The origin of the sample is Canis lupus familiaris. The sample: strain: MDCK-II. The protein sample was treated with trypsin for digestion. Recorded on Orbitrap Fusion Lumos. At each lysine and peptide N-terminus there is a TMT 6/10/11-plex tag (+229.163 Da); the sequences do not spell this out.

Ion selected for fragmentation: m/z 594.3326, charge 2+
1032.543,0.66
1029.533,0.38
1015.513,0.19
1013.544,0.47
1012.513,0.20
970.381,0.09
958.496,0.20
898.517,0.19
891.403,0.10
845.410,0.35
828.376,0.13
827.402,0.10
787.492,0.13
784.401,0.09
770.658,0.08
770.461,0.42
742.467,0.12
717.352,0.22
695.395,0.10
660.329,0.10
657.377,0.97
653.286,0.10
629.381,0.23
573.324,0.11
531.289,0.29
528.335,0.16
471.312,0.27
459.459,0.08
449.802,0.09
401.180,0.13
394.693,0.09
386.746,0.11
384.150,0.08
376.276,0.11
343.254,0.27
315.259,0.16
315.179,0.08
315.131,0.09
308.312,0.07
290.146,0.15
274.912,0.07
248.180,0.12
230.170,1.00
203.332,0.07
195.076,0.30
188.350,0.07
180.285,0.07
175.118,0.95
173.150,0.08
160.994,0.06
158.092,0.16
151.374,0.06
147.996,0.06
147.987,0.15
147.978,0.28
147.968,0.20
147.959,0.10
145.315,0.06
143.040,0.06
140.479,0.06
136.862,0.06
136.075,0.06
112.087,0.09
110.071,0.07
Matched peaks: 175.118 -> y(1) +R; 290.146 -> y(2) +D; 531.289 -> y(4) +LQ; 660.329 -> y(5) +E; 717.352 -> y(6) +G; 845.410 -> y(7) +Q; 343.254 -> b(1) +L; 471.312 -> b(2) +Q; 528.335 -> b(3) +G; 657.377 -> b(4) +E; 770.461 -> b(5) +L; 898.517 -> b(6) +Q; 1013.544 -> b(7) +D; 158.092 -> y(1)-NH3; 401.180 -> y(3)-NH3; 827.402 -> y(7)-H2O; 315.259 -> a(1); 629.381 -> a(4); 742.467 -> a(5); 315.131 -> internal QGE; 112.087 -> Imm-R-NH3; 230.170 -> tag ion
Best hit: LQGELQDR
P(correct): 99%
Molecular formula: C47[13C]4H87N14[15N]O17
Precursor mass error: -0.2 ppm
Intensity explained: 56%
Backbone bonds with an ion: 7 of 7
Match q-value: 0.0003